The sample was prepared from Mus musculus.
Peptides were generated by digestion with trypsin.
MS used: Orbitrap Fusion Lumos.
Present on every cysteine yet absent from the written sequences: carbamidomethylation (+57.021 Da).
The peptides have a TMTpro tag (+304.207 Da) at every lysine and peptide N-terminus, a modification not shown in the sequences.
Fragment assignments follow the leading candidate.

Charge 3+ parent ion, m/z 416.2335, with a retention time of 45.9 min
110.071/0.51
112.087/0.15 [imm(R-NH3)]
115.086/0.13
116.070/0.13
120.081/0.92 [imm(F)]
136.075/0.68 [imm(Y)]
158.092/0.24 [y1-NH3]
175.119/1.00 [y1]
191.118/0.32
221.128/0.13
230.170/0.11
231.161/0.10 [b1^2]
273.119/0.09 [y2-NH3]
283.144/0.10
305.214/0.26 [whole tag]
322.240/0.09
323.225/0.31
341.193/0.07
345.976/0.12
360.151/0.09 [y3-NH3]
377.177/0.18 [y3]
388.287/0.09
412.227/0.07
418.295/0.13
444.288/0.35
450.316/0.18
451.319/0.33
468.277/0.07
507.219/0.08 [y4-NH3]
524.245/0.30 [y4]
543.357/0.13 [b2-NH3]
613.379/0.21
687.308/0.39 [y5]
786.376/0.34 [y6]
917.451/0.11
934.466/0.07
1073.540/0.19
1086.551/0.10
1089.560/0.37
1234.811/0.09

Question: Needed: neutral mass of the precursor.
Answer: 1245.679 Da, the result of (m/z minus 1.00728) times 3.

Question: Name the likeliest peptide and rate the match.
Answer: RVYFSDR
Confidence: very strong

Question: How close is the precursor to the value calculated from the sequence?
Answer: We calculate m/z 416.2336, so the error is -0.3 ppm.

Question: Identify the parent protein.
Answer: Cilia- and flagella-associated protein 20 (Cfap20, Q8BTU1), residues 164 to 170.

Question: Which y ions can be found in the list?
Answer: y1, y3, y4, y5 and y6.

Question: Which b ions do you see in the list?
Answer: b1.